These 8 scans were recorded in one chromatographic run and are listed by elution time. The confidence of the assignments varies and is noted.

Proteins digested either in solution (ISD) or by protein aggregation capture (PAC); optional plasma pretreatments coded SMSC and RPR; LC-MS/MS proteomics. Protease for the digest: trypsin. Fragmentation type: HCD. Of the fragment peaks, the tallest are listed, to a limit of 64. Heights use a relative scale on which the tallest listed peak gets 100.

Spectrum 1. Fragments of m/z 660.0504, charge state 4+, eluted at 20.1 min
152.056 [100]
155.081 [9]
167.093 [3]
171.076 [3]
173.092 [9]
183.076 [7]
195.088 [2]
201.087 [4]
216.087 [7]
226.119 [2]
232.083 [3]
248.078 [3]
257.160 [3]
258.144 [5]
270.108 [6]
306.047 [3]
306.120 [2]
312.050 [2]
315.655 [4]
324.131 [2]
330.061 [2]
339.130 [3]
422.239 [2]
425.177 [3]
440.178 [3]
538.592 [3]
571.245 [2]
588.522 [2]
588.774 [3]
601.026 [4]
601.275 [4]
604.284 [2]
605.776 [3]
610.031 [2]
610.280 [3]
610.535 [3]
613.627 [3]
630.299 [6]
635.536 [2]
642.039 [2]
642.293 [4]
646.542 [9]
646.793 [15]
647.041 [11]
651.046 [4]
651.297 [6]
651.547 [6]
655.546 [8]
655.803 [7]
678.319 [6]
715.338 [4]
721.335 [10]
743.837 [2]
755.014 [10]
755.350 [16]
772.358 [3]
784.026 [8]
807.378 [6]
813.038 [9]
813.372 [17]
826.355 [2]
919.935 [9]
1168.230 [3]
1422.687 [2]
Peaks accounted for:
813.372 y23^3 isotope
755.350 y21^3 isotope
755.014 y21^3
721.335 y20^3
173.092 a2
813.038 y23^3
919.935 y17^2
784.026 y22^3
655.546 precursor-H2O^4
183.076 b2-H2O
655.803 precursor-H2O^4 isotope
270.108 b3-H2O
678.319 y19^3
807.378 y14^2
258.144 y2-NH3
201.087 b2
715.338 y12^2
613.627 y17^3
538.592 y14^3
610.280 y23^4 isotope
425.177 internal TEGH
610.535 y23^4 2nd isotope
257.160 y2-H2O
226.119 internal PGA
306.120 internal EGH-H2O
610.031 y23^4
422.239 y3
324.131 internal EGH
First choice: EASSTEGHPGAPSPQHTDQTEAFQK
Posterior probability: 90%
Alternative assignments: none
Modified residues: none | Calculated monoisotopic mass: 2636.1739 Da | Matched intensity: 41% | Bond coverage: 9 of 24 | Residues whose order the peaks leave open: E1-A2, G7-H8, P9-A11, P12-S13, P14-A22, F23-K25

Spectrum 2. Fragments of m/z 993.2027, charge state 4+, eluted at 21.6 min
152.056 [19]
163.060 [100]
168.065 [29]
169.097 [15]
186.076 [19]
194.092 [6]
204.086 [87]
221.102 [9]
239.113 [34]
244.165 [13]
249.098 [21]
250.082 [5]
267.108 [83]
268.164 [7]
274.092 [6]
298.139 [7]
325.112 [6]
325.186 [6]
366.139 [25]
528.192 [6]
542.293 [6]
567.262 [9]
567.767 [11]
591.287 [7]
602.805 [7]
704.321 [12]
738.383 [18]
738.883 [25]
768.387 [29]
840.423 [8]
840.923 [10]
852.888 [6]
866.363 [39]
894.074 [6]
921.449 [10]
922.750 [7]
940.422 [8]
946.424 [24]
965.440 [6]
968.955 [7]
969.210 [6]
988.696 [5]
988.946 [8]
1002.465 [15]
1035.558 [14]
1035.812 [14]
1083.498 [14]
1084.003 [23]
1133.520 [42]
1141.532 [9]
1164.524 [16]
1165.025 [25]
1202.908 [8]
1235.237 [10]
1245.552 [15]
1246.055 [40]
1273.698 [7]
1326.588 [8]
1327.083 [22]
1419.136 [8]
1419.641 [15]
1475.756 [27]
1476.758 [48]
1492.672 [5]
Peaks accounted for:
267.108 b2
1133.520 y11
866.363 y8
239.113 a2
768.387 y8-H3PO4
946.424 b29^3
249.098 b2-H2O
1419.641 b29^2 isotope
1002.465 b31^3
244.165 y2
704.321 b13^2
567.767 y11^2 isotope
1235.237 y38^3
567.262 y11^2
988.946 precursor-NH3^4
1419.136 b29^2
268.164 internal PAV
591.287 b5
298.139 internal AEP
922.750 b28^3
542.293 y6-H3PO4
852.888 b16^2
325.186 internal PVQ
965.440 y9
988.696 precursor-H2O^4
1492.672 y16
First choice: HEPVQPSAHHSAEPAEAGKAETSEGSGSAPAVPEASAS(+79.97)PK
Posterior probability: 70%
Alternative assignments: HEPVQPSAHHSAEPAEAGKAETSEGSGSAPAVPEAS(+79.97)ASPK - 15%
The fragments leave the site open.

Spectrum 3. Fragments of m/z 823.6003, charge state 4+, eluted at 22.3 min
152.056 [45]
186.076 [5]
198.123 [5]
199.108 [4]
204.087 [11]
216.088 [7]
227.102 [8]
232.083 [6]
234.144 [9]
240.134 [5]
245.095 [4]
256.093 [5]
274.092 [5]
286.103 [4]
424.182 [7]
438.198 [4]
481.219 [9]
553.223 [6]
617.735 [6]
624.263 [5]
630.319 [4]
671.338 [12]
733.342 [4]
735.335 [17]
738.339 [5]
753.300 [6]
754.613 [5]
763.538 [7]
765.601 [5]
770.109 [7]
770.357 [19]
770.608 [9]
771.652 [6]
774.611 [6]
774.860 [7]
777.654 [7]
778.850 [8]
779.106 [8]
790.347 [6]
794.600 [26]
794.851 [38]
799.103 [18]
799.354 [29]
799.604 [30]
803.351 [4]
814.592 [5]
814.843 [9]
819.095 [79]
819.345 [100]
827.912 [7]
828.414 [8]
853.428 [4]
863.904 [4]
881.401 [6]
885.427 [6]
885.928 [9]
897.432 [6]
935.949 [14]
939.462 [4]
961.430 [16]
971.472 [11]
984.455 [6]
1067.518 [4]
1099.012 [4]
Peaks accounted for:
819.345 precursor-NH3^4
819.095 precursor-H2O^4
799.604 precursor-H3PO4^4 2nd isotope
799.354 precursor-H3PO4^4 isotope
799.103 precursor-H3PO4^4
735.335 y6
961.430 y8
935.949 y17^2
671.338 y6-CH4SO
971.472 y18^2
234.144 y2
481.219 y8^2
885.928 y16^2 isotope
828.414 y15^2 isotope
227.102 internal PE
424.182 y7-NH3^2
827.912 y15^2
777.654 b21^3
897.432 y8-CH4SO
885.427 y16^2
1099.012 y21-H3PO4^2
199.108 internal PE-CO
853.428 y16-CH4SO^2
245.095 internal PM(+15.99)
First choice: EDS(+79.97)KEAEKS(+79.97)GEATDGARPQALPEPM(+15.99)QESK
Posterior probability: 55%
Alternative assignments: EDS(+79.97)KEAEKS(+79.97)GEATDGARPQALPEP(+15.99)MQESK - 15%
The fragments leave the site open.

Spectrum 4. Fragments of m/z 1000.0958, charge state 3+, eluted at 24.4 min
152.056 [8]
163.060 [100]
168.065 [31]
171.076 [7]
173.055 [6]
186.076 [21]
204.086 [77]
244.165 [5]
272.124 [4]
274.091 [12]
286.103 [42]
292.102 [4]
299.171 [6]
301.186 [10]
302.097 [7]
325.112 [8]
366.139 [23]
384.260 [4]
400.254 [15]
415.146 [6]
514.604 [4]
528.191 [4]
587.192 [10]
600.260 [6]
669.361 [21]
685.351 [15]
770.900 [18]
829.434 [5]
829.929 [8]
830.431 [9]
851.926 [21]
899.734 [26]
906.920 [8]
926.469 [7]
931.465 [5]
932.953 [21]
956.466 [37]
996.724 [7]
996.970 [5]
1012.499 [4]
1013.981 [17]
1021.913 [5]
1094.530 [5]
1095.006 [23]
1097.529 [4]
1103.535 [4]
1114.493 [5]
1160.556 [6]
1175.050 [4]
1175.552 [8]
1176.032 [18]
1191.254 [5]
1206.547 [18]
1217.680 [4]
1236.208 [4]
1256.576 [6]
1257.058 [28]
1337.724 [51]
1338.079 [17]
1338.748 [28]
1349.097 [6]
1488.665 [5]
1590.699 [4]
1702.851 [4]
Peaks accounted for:
956.466 y10
899.734 y28^3
1206.547 y25^2
685.351 y7
400.254 y4
587.192 b6
301.186 y3
906.920 y19^2
302.097 b3
1349.097 y28^2
173.055 b2
415.146 b4
1160.556 y12
1021.913 b21^2
244.165 y2
1103.535 y11
First choice: DGEP(+15.99)GDP(+15.99)GEDGKPGDTGPQGFP(+15.99)GTP(+15.99)GDVGPK
Posterior probability: 35%
Alternative assignments: none

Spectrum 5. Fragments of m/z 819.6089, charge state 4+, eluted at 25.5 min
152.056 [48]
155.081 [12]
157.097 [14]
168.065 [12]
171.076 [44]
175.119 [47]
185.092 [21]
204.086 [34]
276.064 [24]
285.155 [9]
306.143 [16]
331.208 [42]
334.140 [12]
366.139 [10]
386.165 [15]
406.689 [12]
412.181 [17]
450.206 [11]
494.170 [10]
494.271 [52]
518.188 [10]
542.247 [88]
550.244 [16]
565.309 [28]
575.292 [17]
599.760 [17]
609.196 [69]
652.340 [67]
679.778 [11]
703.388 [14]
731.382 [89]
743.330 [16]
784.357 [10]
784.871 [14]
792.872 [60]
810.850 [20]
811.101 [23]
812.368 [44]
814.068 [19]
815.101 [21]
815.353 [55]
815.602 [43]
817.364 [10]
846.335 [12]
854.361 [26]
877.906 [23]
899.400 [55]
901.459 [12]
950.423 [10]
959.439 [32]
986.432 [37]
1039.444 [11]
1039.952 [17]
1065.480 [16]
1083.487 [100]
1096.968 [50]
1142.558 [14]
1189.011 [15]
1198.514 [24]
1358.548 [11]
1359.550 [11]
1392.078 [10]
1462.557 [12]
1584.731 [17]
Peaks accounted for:
1083.487 y10
731.382 b8
542.247 y10^2
609.196 internal P(+15.99)GYC(+57.02)D
652.340 y6
792.872 b17^2
899.400 y8
815.353 precursor-NH3^4
494.271 y4
1096.968 b22^2
175.119 y1
171.076 internal P(+15.99)G
812.368 y7
815.602 precursor-NH3^4 isotope
331.208 y3
986.432 y9
959.439 b20^2
565.309 y5
1198.514 y11
276.064 internal C(+57.02)D
877.906 b19^2
815.101 precursor-H2O^4
185.092 internal PS
599.760 y11^2
1039.952 b21^2 isotope
1584.731 b17
575.292 b6
412.181 internal P(+15.99)GP(+15.99)Q
1065.480 y10-H2O
386.165 internal QGP(+15.99)S
1189.011 b24^2
157.097 internal GV
1142.558 b12
703.388 a8
901.459 b10
334.140 internal P(+15.99)GY
406.689 y7^2
846.335 y15^2
155.081 b2
1039.444 b21^2
450.206 y8^2
1359.550 y12 isotope
679.778 y12^2
1358.548 y12
494.170 internal P(+15.99)GYC(+57.02)
784.357 b17-NH3^2
First choice: GPP(+15.99)GHLGVP(+15.99)GP(+15.99)QGP(+15.99)SGQP(+15.99)GYC(+57.02)DPSSC(+57.02)SAYGVR
Posterior probability: 60%
Alternative assignments: GP(+15.99)PGHLGVP(+15.99)GP(+15.99)QGP(+15.99)SGQP(+15.99)GYC(+57.02)DPSSC(+57.02)SAYGVR - 10%
The fragments leave the site open.

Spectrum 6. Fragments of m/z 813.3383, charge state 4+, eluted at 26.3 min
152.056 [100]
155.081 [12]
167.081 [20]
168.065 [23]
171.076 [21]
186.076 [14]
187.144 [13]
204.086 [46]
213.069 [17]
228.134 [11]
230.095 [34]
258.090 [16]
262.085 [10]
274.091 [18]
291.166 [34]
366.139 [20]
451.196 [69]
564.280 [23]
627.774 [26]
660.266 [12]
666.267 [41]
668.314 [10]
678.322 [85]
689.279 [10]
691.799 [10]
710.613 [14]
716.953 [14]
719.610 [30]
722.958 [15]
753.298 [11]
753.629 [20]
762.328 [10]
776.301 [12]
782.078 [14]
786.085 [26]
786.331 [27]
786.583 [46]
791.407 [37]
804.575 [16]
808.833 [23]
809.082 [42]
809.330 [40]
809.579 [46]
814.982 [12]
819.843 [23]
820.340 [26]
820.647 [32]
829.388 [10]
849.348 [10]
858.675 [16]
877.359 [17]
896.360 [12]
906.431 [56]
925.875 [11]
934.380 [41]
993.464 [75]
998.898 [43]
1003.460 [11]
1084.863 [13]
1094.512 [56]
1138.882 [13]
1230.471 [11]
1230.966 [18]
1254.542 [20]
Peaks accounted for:
678.322 y6
993.464 y9
451.196 y4
1094.512 y10
906.431 y8
809.579 precursor-NH3^4 2nd isotope
998.898 b17^2
809.082 precursor-NH3^4
934.380 b16^2
666.267 b17^3
809.330 precursor-NH3^4 isotope
791.407 y7
230.095 a2
291.166 y3
820.647 b21^3
719.610 b18^3
627.774 y11^2
820.340 b14^2 isotope
808.833 precursor-H2O^4
819.843 b14^2
564.280 y5
1254.542 y11
753.629 b19^3 isotope
1230.966 b21^2 isotope
877.359 b15^2
258.090 b2
155.081 internal PG
896.360 b23^3
228.134 internal IN
1230.471 b21^2
753.298 b19^3
762.328 b13^2
668.314 internal PGFTQH
262.085 internal C(+57.02)T
First choice: C(+57.02)PPGFTQHHTSC(+57.02)IDN(+0.98)NEC(+57.02)TSDINLC(+57.02)GSK
Posterior probability: 75%
Alternative assignments: C(+57.02)PPGFTQHHTSC(+57.02)IDNN(+0.98)EC(+57.02)TSDINLC(+57.02)GSK - 15%
The fragments leave the site open.

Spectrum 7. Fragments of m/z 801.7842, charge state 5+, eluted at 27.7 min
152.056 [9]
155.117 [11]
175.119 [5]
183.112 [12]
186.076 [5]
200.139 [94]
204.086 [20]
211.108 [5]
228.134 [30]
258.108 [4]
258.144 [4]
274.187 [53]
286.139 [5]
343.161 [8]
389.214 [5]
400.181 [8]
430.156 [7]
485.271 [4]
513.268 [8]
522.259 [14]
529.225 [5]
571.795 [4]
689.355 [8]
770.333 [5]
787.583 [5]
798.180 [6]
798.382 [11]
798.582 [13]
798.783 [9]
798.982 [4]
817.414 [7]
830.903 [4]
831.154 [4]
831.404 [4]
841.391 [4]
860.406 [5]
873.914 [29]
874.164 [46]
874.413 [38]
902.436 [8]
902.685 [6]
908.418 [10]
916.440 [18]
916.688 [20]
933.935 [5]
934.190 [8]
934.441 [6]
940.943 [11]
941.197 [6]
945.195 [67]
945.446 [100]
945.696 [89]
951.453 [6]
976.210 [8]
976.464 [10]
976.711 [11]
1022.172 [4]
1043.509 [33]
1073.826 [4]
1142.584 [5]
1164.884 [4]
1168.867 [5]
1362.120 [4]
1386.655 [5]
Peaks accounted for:
200.139 a2
274.187 y2
1043.509 y9
228.134 b2
522.259 y9^2
798.582 precursor-NH3^5 isotope
798.382 precursor-NH3^5
908.418 y24^3
798.783 precursor-NH3^5 2nd isotope
343.161 b3
513.268 b5
400.181 b4
689.355 y6
817.414 y7
430.156 internal GDQE
798.180 precursor-H2O^5
286.139 internal IDG
1142.584 y10
175.119 y1
211.108 b2-NH3
1386.655 y12
389.214 y3
1164.884 y31^3
485.271 a5
798.982 precursor-NH3^5 3rd isotope
1362.120 y24^2
571.795 y10^2
First choice: NIDGIGDQEVIKPEN(+0.98)GEHQDSTLKEDVPEQGKDDVR
Posterior probability: 70%
Alternative assignments: none

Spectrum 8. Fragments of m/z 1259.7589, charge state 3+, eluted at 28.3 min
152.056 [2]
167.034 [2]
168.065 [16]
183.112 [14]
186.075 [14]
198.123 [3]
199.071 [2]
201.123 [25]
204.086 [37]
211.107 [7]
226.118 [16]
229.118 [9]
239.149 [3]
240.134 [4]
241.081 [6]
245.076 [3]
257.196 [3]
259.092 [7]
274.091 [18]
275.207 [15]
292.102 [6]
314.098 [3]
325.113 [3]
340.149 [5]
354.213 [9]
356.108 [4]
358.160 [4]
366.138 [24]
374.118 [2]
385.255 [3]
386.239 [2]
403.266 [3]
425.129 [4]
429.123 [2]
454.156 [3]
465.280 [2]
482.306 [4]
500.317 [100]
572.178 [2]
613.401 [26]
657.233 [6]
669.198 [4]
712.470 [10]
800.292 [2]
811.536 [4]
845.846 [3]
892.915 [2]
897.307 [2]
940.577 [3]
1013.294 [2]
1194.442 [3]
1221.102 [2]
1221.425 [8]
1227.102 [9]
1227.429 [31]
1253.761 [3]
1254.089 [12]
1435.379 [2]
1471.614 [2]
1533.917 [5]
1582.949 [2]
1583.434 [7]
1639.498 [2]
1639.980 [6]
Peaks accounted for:
500.317 y4
1227.429 precursor-H3PO4^3 isotope
613.401 y5
201.123 a2
226.118 internal PQ
275.207 y2
1254.089 precursor-NH3^3
712.470 y6
1227.102 precursor-H3PO4^3
354.213 internal PQK
229.118 b2
259.092 internal EE
211.107 b2-H2O
241.081 internal EE-H2O
340.149 b3-H2O
811.536 y7
482.306 y4-H2O
358.160 b3
356.108 internal EED-H2O
257.196 y2-H2O
403.266 y3
845.846 y14^2
198.123 internal PQ-CO
245.076 internal ED
940.577 y8
1253.761 precursor-H2O^3
385.255 y3-H2O
374.118 internal EED
1013.294 b8
386.239 y3-NH3
800.292 b7-H3PO4
First choice: EVEEDS(+79.97)EDEEM(+15.99)S(+79.97)EDEEDDS(+79.97)S(+79.97)GEEVVIPQKK
Posterior probability: 80%
Alternative assignments: none